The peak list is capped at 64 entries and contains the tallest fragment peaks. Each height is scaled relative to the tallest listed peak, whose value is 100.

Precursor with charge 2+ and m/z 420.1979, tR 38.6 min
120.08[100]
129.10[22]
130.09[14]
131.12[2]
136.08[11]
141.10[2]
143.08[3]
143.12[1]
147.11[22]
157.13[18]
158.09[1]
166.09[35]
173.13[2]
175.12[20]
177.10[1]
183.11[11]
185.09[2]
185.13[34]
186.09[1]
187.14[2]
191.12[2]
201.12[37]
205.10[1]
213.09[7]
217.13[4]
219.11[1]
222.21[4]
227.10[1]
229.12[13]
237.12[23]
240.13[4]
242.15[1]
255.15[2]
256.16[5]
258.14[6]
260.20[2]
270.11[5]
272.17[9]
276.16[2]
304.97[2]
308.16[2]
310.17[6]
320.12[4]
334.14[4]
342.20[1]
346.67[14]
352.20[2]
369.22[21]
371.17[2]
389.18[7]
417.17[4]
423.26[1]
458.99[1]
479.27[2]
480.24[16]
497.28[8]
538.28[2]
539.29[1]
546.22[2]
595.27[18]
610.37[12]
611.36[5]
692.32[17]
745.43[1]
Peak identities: 147.11 y1 +K, 276.16 y2 +E, 480.24 y4 +GF, 595.27 y5 +D, 692.32 y6 +P, 346.67 y6++, 417.17 b4, 129.10 y1-H2O, 130.09 y1-NH3, 258.14 y2-H2O, 217.13 a2, 389.18 a4, 270.11 int. PDG, 320.12 int. DGF, 334.14 int. GFE, 546.22 int. PDGFE, 120.08 immonium F
Hits:
1) FPDGFEK - firm
Chemical formula: C40H54N8O12; Theoretical neutral mass: 838.3861 Da; Precursor error: -5.8 ppm; Share of listed intensity explained: 44%; Bonds covered: 6 of 6; Protein: ATP-binding cassette sub-family F member 3 (Abcf3, Q8K268); Order not fixed by the main ion series: none

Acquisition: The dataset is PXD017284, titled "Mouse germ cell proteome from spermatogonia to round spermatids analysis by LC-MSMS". The sample material stems from Mus musculus. Sample details: material: male germ cells; fraction: fraction 1. The enzyme used for digestion was trypsin. Instrument and fragmentation method: Q Exactive HF, HCD.